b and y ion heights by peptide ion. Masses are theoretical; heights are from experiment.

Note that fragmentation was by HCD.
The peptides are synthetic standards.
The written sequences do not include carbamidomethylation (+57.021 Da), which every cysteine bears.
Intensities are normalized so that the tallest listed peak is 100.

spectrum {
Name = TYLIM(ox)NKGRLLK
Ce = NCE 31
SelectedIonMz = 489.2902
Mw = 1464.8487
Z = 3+
(147.113 : 11) = y1
(260.197 : 3) = y2
(265.118 : 21) = b2
(378.202 : 3) = b3
(414.774 : 2) = y7^2+
(488.292 : 18) = y8^2+
(544.834 : 36) = y9^2+
(586.404 : 7) = y5
(601.376 : 100) = y10^2+
(682.908 : 20) = y11^2+
(714.498 : 2) = y6
(828.541 : 5) = y7
(975.577 : 4) = y8
}

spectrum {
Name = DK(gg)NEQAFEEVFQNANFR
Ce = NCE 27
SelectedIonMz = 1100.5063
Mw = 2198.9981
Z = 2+
(175.119 : 12) = y1
(322.187 : 13) = y2
(358.172 : 16) = b2
(436.230 : 20) = y3
(472.215 : 22) = b3
(507.267 : 24) = y4
(601.258 : 19) = b4
(621.310 : 43) = y5
(729.316 : 20) = b5
(749.369 : 48) = y6
(800.353 : 27) = b6
(896.437 : 100) = y7
(921.924 : 2) = y15^2+
(947.422 : 20) = b7
(995.506 : 45) = y8
(1042.993 : 11) = y16^2+
(1076.464 : 14) = b8
(1124.548 : 50) = y9
(1205.507 : 12) = b9
(1253.591 : 60) = y10
(1304.575 : 21) = b10
(1400.659 : 79) = y11
(1451.644 : 8) = b11
(1471.696 : 66) = y12
(1579.702 : 5) = b12
(1599.755 : 28) = y13
(1693.745 : 3) = b13
(1728.798 : 15) = y14
(1764.782 : 2) = b14
(1842.841 : 14) = y15
}

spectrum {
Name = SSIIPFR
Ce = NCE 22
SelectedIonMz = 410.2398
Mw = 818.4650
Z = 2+
(175.071 : 13) = b2
(175.119 : 3) = y1
(266.666 : 2) = y4^2+
(288.155 : 27) = b3
(323.208 : 2) = y5^2+
(401.239 : 13) = b4
(419.240 : 100) = y3
(532.324 : 49) = y4
(645.408 : 29) = y5
(732.440 : 2) = y6
}

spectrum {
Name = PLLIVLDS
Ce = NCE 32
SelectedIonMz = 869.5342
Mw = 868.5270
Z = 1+
(211.144 : 47) = b2
(221.077 : 1) = y2
(324.228 : 100) = b3
(334.161 : 3) = y3
(433.229 : 1) = y4
(437.312 : 63) = b4
(536.381 : 33) = b5
(649.465 : 6) = b6
(764.492 : 5) = b7
}

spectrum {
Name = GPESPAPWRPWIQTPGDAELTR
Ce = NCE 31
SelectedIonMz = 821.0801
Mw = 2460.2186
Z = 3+
(155.081 : 23) = b2
(175.119 : 7) = y1
(276.167 : 1) = y2
(284.124 : 14) = b3
(371.156 : 13) = b4
(389.251 : 3) = y3
(429.719 : 11) = y8^2+
(468.209 : 1) = b5
(480.243 : 2) = y9^2+
(539.246 : 5) = b6
(589.330 : 16) = y5
(687.851 : 2) = b12^2+
(704.357 : 2) = y6
(742.381 : 2) = y13^2+
(751.881 : 1) = b13^2+
(761.379 : 5) = y7
(802.404 : 3) = b14^2+
(820.431 : 3) = y14^2+
(858.432 : 28) = y8
(913.471 : 2) = y15^2+
(959.479 : 9) = y9
(961.997 : 45) = y16^2+
(978.479 : 3) = b9
(997.516 : 14) = y17^2+
(1046.042 : 100) = y18^2+
(1087.538 : 4) = y10
(1089.558 : 27) = y19^2+
(1154.079 : 11) = y20^2+
(1261.611 : 1) = b11
(1374.695 : 2) = b12
(1483.754 : 3) = y13
(1502.754 : 3) = b13
}

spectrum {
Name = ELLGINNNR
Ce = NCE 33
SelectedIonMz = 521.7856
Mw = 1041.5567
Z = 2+
(175.119 : 17) = y1
(243.134 : 27) = b2
(289.162 : 3) = y2
(315.670 : 3) = y5^2+
(400.722 : 7) = y7^2+
(403.205 : 9) = y3
(413.239 : 2) = b4
(517.248 : 54) = y4
(630.332 : 16) = y5
(687.353 : 100) = y6
(800.437 : 47) = y7
}